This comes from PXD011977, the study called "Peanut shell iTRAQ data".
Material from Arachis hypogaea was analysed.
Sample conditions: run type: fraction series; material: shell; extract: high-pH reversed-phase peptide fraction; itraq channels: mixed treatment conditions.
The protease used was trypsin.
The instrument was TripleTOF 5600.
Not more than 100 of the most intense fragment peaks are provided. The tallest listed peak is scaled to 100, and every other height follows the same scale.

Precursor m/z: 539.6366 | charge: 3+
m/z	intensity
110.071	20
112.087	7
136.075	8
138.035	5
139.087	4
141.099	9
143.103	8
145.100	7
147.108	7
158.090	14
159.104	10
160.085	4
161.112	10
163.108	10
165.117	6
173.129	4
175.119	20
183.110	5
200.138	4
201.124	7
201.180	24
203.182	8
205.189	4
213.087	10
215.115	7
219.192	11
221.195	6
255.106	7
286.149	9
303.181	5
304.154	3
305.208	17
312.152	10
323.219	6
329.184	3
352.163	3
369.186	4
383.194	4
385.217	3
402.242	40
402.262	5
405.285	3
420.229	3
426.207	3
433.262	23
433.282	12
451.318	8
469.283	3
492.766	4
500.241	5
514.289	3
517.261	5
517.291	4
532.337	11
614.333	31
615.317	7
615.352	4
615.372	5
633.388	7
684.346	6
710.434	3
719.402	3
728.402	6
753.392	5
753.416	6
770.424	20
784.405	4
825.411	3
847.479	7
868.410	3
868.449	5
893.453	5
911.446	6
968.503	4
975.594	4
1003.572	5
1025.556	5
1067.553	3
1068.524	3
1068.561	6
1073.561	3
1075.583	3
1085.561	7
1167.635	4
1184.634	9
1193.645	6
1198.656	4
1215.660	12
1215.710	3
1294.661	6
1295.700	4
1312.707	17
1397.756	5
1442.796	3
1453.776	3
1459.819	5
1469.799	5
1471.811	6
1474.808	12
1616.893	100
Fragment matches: 175.119 (y1), 303.181 (y3), 402.242 (y4), 614.333 (y6), 770.424 (y7), 492.766 (y9^2+), 1085.561 (y10), 1184.634 (y11), 532.337 (b2), 633.388 (b3), 847.479 (b5), 1003.572 (b6), 1215.660 (b8), 1442.796 (b11), 158.090 (y1-NH3), 215.115 (y2-NH3), 286.149 (y3-NH3), 385.217 (y4-NH3), 500.241 (y5-NH3), 753.392 (y7-NH3), 868.410 (y8-NH3), 1067.553 (y10-H2O), 1068.561 (y10-NH3), 615.372 (b3-H2O), 1198.656 (b8-NH3), 1616.893 (p), 312.152 (internal-PDV), 369.186 (internal-DRP), 383.194 (internal-PDVA), 112.087 (imm R-NH3)
Interpretation: [iTRAQ8plex]-QVTVDRPDVAGR 0.99
Formula: C61[13C]7H117N22[15N]O22
Calculated monoisotopic mass: 1615.8949 Da
Mass error: -4.3 ppm
Intensity explained: 45%
Cleavages seen: 8 of 11
Measured neutral mass: 1615.888 Da